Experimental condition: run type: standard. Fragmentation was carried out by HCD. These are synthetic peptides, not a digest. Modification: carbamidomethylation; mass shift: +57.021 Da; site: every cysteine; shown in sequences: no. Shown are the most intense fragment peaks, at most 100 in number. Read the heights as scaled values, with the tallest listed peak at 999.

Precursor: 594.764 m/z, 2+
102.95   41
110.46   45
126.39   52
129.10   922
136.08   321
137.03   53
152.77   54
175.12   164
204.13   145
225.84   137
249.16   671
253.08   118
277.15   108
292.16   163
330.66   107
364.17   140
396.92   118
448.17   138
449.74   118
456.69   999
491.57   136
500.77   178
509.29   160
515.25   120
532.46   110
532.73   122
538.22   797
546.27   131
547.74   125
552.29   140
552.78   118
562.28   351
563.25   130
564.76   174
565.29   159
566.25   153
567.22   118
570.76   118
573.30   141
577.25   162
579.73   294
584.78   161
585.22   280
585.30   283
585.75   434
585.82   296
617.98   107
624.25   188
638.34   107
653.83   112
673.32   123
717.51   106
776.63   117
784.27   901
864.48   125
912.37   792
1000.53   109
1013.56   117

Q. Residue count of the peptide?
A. A total of 9 residues.

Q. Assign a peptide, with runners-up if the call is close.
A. {"LYKCMECGK": "99%"}

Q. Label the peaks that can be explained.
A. y7^2 at 456.69 | y1-H2O at 129.10 | y6 at 784.27 | y8^2 at 538.22 | y7 at 912.37 | a2 at 249.16 | Y immonium at 136.08 | y5 at 624.25 | int(YK) at 292.16 | b4 at 565.29 | y2 at 204.13 | y3 at 364.17 | y7-NH3^2 at 448.17 | b2 at 277.15